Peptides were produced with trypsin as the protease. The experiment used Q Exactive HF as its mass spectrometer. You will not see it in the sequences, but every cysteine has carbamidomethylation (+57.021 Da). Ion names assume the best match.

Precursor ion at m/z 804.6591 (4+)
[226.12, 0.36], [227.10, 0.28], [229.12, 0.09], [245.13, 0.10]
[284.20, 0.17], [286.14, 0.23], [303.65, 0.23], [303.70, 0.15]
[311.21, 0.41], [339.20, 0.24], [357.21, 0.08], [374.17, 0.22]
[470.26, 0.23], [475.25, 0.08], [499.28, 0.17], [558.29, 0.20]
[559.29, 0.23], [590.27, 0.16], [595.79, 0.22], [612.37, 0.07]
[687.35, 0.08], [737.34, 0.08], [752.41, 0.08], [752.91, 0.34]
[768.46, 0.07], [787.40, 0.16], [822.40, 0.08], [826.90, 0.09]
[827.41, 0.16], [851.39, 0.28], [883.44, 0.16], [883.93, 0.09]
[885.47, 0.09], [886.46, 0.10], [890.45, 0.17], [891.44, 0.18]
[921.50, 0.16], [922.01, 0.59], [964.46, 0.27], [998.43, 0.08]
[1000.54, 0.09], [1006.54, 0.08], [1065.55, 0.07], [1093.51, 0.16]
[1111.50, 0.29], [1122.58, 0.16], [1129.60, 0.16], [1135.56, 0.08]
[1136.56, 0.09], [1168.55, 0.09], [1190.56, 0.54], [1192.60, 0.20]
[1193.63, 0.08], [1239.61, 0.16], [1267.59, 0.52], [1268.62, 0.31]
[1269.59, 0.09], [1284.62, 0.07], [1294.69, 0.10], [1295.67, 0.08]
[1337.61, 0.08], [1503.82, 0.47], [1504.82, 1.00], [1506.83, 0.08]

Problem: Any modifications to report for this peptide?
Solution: No reportable modification.

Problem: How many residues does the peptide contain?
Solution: It contains 28 residues.

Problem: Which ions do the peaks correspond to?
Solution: y4 = 475.25, y5 +D = 590.27, y6 +F = 737.34, y7 +N = 851.39, y8 +I = 964.46, y9 +E = 1093.51, y10 +P = 1190.56, y10^2 = 595.79, y11 +F = 1337.61, b9 = 998.43, b10 +L = 1111.50, b11 +G = 1168.55, b12 +V = 1267.59, b15^2 +KEQ = 826.90, b16^2 +L = 883.44, y4-18^2 = 229.12, a12 = 1239.61, int FPE = 374.17, b15^2 13C = 827.41

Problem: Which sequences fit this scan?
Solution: SFDGRGNYTLGVKEQLIFPEINFDNVDK
Confidence: firm
Runners-up: none found

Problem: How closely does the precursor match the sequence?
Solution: Error +4.3 ppm vs. calculated m/z 804.6556.

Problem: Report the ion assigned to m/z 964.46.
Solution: The peak at m/z 964.46 is assigned to y8, which represents the last 8 residues (INFDNVDK), charge 1+.

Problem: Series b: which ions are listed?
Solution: b9, b10, b11, b12, b15 and b16.